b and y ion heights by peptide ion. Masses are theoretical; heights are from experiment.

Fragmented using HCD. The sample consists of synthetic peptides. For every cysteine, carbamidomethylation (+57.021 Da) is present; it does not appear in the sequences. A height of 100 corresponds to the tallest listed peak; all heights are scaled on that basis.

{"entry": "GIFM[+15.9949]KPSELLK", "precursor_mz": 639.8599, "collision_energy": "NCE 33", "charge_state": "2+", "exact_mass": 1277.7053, "moz": [147.11, 171.11, 260.20, 318.18, 373.28, 465.22, 481.27, 554.81, 589.36, 686.41, 814.50, 906.44, 961.54, 1019.52, 1108.61], "height": [52, 13, 18, 29, 7, 8, 9, 29, 5, 100, 36, 7, 11, 7, 15], "annotation": ["y1", "b2", "y2", "b3", "y3", "b4", "y8(2+)", "y9(2+)", "y5", "y6", "y7", "b8", "y8", "b9", "y9"]}

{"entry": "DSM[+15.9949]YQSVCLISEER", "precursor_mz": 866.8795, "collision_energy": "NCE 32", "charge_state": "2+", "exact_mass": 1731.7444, "moz": [175.12, 304.16, 350.10, 513.16, 520.24, 633.32, 728.26, 746.40, 906.43, 1005.50, 1092.54, 1220.59, 1383.66], "height": [31, 34, 71, 10, 71, 43, 9, 27, 100, 28, 97, 38, 27], "annotation": ["y1", "y2", "b3", "b4", "y4", "y5", "b6", "y6", "y7", "y8", "y9", "y10", "y11"]}

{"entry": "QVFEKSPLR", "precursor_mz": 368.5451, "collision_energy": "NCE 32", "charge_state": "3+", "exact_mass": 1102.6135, "moz": [175.12, 193.13, 228.13, 236.65, 288.20, 300.70, 365.22, 385.26, 438.75, 472.29, 600.38, 729.43, 876.49], "height": [49, 27, 2, 3, 26, 7, 2, 100, 12, 87, 44, 21, 4], "annotation": ["y1", "y3(2+)", "b2", "y4(2+)", "y2", "y5(2+)", "y6(2+)", "y3", "y7(2+)", "y4", "y5", "y6", "y7"]}

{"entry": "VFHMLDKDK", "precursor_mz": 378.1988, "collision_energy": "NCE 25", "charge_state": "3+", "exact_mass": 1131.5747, "moz": [147.11, 195.62, 247.14, 262.14, 375.20, 384.20, 390.23, 443.73, 493.74, 505.26, 515.24, 517.26, 618.35, 749.39, 886.45], "height": [14, 2, 4, 12, 3, 12, 14, 92, 1, 12, 2, 100, 17, 38, 1], "annotation": ["y1", "y3(2+)", "b2", "y2", "y6(2+)", "b3", "y3", "y7(2+)", "b8(2+)", "y4", "b4", "y8(2+)", "y5", "y6", "y7"]}

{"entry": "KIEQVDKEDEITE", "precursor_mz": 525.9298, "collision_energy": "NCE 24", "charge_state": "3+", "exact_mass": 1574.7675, "moz": [148.06, 242.19, 249.11, 362.19, 371.23, 485.76, 499.29, 543.28, 598.36, 607.80, 664.34, 713.38, 714.86, 841.48, 970.52, 1214.59], "height": [96, 3, 94, 1, 6, 1, 6, 9, 17, 53, 100, 9, 60, 2, 2, 2], "annotation": ["y1", "b2", "y2", "y3", "b3", "b8(2+)", "b4", "b9(2+)", "b5", "b10(2+)", "b11(2+)", "b6", "b12(2+)", "b7", "b8", "b10"]}

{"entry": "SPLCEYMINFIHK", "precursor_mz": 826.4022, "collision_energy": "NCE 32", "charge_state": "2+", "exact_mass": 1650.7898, "moz": [147.11, 185.09, 284.17, 298.18, 397.26, 458.21, 544.32, 587.25, 658.37, 677.82, 750.31, 771.45, 782.89, 881.35, 902.49, 994.44, 1065.56, 1108.48, 1194.60, 1255.55, 1354.63, 1467.71], "height": [18, 74, 100, 41, 25, 25, 19, 22, 40, 12, 14, 26, 15, 15, 32, 9, 42, 5, 36, 7, 44, 17], "annotation": ["y1", "b2", "y2", "b3", "y3", "b4", "y4", "b5", "y5", "y10(2+)", "b6", "y6", "y12(2+)", "b7", "y7", "b8", "y8", "b9", "y9", "b10", "y10", "y11"]}

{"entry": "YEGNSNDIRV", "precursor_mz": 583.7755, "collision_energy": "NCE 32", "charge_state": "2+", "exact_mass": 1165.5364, "moz": [274.19, 293.11, 350.13, 387.27, 502.30, 616.34, 703.37, 817.42, 874.44, 1003.48], "height": [9, 24, 5, 34, 6, 9, 18, 9, 100, 24], "annotation": ["y2", "b2", "b3", "y3", "y4", "y5", "y6", "y7", "y8", "y9"]}

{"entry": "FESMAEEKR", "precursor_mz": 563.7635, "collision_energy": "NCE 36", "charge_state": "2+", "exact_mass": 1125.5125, "moz": [175.12, 277.12, 303.21, 364.15, 382.19, 432.26, 561.30, 632.34, 763.38, 850.41, 979.45], "height": [49, 27, 19, 10, 7, 7, 10, 59, 23, 100, 29], "annotation": ["y1", "b2", "y2", "b3", "y6(2+)", "y3", "y4", "y5", "y6", "y7", "y8"]}

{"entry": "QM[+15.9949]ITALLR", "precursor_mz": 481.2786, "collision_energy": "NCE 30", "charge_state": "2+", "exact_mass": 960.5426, "moz": [175.12, 276.10, 288.20, 401.29, 417.25, 472.32, 573.37, 686.46, 833.49], "height": [21, 10, 14, 22, 2, 28, 100, 80, 4], "annotation": ["y1", "b2", "y2", "y3", "y7(2+)", "y4", "y5", "y6", "y7"]}